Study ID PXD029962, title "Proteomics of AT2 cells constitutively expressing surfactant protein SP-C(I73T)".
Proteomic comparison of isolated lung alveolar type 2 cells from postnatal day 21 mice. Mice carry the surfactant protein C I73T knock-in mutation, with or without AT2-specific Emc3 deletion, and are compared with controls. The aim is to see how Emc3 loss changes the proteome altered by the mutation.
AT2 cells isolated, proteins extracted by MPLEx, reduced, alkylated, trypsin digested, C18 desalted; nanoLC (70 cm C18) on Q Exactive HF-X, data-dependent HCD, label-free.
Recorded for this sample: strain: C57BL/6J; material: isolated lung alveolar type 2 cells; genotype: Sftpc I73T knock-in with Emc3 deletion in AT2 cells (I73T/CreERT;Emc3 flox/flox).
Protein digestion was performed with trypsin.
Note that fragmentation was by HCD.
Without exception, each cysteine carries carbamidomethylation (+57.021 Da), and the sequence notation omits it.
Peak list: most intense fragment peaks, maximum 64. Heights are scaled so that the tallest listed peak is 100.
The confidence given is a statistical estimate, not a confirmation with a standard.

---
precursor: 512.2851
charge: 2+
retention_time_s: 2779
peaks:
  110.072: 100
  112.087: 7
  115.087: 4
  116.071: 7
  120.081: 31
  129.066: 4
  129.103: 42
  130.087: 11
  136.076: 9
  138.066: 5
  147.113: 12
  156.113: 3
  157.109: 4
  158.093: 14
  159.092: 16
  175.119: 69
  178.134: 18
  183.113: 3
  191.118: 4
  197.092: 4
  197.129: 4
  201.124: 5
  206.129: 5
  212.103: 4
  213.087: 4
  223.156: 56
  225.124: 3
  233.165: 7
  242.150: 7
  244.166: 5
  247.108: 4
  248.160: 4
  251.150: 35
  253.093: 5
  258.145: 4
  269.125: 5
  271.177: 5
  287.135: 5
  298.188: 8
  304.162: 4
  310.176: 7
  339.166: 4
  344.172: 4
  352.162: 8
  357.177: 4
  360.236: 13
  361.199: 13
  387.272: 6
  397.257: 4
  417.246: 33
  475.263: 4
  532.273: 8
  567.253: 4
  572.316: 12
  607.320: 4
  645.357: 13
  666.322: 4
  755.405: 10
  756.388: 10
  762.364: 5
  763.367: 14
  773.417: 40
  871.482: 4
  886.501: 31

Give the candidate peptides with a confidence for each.
HLQIDIER (confident, 99%)

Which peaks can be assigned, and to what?
110.072: imm H, 112.087: imm R-NH3, 157.109: y1-H2O, 158.093: y1-NH3, 175.119: y1, 223.156: a2, 242.150: int. LQ, 251.150: b2, 287.135: y2-NH3, 304.162: y2, 357.177: int. QID, 361.199: b3-H2O, 417.246: y3, 475.263: b4-NH3, 532.273: y4, 607.320: b5, 645.357: y5, 755.405: y6-H2O, 756.388: y6-NH3, 773.417: y6, 886.501: y7

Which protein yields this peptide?
Protein diaphanous homolog 1 (Diaph1, O08808), residues 447 to 454.

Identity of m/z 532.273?
It is y4 at m/z 532.273: the last 4 residues (DIER), charge 1+.